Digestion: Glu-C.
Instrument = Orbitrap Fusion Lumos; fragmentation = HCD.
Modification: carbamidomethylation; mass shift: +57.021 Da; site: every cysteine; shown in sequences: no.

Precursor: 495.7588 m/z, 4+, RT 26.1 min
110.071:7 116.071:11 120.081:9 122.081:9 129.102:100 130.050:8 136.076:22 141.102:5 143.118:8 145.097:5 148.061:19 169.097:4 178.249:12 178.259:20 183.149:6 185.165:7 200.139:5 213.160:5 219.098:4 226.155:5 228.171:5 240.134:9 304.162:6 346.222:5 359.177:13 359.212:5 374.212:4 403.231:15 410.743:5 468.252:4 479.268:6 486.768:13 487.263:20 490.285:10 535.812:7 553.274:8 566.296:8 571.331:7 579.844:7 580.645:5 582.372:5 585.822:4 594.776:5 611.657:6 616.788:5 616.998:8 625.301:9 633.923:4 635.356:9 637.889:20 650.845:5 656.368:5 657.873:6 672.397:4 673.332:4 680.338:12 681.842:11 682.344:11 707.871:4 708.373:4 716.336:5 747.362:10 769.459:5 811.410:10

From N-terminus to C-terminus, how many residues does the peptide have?
It has 16 residues.

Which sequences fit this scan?
* MKVKMLSRNPDNYVRE [99%]

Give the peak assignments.
148.061 is y1 +E, 304.162 is y2 +R, 403.231 is y3 +V, 566.296 is y4 +Y, 680.338 is y5 +N, 625.301 is y10(2+), 681.842 is y11(2+) +L, 747.362 is y12(2+) +M, 811.410 is y13(2+) +K, 616.998 is y15(3+) +KV, 359.212 is b3 +MKV, 650.845 is b11(2+), 707.871 is b12(2+) +N, 611.657 is b15(3+) +YVR, 130.050 is y1-H2O, 616.788 is y10-NH3(2+), 673.332 is y11-NH3(2+), 479.268 is b8-NH3(2+), 136.076 is Imm-Y, 682.344 is y11(2+) iso1, 708.373 is b12(2+) iso1

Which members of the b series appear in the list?
b3, b11, b12 and b15.